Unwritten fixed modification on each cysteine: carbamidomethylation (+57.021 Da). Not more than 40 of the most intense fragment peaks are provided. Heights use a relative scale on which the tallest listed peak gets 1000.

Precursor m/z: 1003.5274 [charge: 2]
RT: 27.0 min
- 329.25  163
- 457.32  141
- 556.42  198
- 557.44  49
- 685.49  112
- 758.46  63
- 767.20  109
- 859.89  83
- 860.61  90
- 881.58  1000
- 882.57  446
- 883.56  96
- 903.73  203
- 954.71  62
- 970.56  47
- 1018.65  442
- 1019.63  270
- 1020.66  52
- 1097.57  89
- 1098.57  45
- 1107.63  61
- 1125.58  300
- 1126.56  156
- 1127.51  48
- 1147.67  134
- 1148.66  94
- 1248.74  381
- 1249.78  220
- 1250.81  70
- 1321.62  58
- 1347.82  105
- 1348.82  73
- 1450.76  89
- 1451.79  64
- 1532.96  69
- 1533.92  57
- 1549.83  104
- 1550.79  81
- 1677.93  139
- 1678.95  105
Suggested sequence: VTSWGQVTEHPVEVKPGR, 0.99
Elemental formula: C89H140N26O27
Calculated mass: 2005.0381 Da
Precursor error: +1.1 ppm
Explained intensity: 92%
Backbone bonds with an ion: 12 of 17
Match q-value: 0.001
Source protein: Lipoprotein (MXAN_5683, Q1D0K2)
Precursor neutral mass: 2005.040 Da
Assignments:
- 329.25  163 (y(3))
- 457.32  141 (y(4))
- 556.42  198 (y(5))
- 557.44  49 (y(5) iso1)
- 685.49  112 (y(6))
- 758.46  63 (b(7))
- 767.20  109 (y(14)(2+))
- 859.89  83 (y(15)(2+))
- 860.61  90 (unknown)
- 881.58  1000 (y(8))
- 882.57  446 (y(8) iso1)
- 883.56  96 (unknown)
- 903.73  203 (y(16)(2+))
- 954.71  62 (unknown)
- 970.56  47 (b(9)-18)
- 1018.65  442 (y(9))
- 1019.63  270 (y(9) iso1)
- 1020.66  52 (unknown)
- 1097.57  89 (a(10))
- 1098.57  45 (unknown)
- 1107.63  61 (b(10)-18)
- 1125.58  300 (b(10))
- 1126.56  156 (b(10) iso1)
- 1127.51  48 (unknown)
- 1147.67  134 (y(10))
- 1148.66  94 (y(10) iso1)
- 1248.74  381 (y(11))
- 1249.78  220 (y(11) iso1)
- 1250.81  70 (unknown)
- 1321.62  58 (b(12))
- 1347.82  105 (y(12))
- 1348.82  73 (y(12) iso1)
- 1450.76  89 (b(13))
- 1451.79  64 (b(13) iso1)
- 1532.96  69 (y(14))
- 1533.92  57 (y(14) iso1)
- 1549.83  104 (b(14))
- 1550.79  81 (b(14) iso1)
- 1677.93  139 (b(15))
- 1678.95  105 (b(15) iso1)

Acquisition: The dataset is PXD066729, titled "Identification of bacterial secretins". Conditions of this sample: organism: Microcoleus autumnalis (Phormidium autumnale); material: cell envelope. Digested with trypsin. These are CID spectra acquired on LTQ Orbitrap Elite. The fragment scans are low resolution (about ±0.5 m/z).